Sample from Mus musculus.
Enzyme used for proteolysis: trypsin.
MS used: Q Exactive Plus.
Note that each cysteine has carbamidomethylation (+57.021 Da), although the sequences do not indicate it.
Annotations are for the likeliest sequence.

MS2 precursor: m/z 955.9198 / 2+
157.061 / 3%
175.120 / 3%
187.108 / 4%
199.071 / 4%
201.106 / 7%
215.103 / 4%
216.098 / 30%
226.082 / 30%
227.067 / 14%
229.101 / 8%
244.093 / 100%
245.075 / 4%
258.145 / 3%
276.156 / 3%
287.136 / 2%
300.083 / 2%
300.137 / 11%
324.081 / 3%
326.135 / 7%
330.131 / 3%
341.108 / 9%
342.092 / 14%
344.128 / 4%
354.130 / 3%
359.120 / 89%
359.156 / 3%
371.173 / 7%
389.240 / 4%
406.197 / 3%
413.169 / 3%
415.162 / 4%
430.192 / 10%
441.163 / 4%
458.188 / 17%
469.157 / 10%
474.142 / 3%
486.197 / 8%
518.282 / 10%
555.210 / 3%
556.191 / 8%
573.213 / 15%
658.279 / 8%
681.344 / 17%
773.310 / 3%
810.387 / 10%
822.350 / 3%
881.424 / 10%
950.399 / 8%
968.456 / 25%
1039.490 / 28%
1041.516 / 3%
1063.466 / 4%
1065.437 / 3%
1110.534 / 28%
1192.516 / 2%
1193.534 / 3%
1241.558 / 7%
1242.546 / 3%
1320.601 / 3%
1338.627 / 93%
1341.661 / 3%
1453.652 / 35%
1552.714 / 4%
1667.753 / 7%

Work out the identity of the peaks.
  187.108 internal-DV-CO
  201.106 internal-PM-CO
  215.103 internal-DV
  216.098 a2
  226.082 b2-H2O
  227.067 b2-NH3
  229.101 internal-PM
  244.093 b2
  245.075 internal-ED
  258.145 y2-H2O
  276.156 y2
  300.137 internal-PMA
  330.131 internal-DVD
  341.108 b3-H2O
  342.092 b3-NH3
  344.128 internal-DPM
  359.120 b3
  359.156 internal-ASAE
  371.173 internal-PMAA
  389.240 y3
  406.197 internal-YEL
  415.162 internal-DPMA
  430.192 a4
  441.163 b4-NH3
  458.188 b4
  518.282 y4
  555.210 b5-H2O
  556.191 b5-NH3
  573.213 b5
  681.344 y5
  810.387 y6
  881.424 y7
  968.456 y8
  1039.490 y9
  1110.534 y10
  1320.601 y12-H2O
  1338.627 y12
  1453.652 y13
  1552.714 y14
  1667.753 y15

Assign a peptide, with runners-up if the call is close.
{"NEDVDPMAASAEYELEK": "99%"}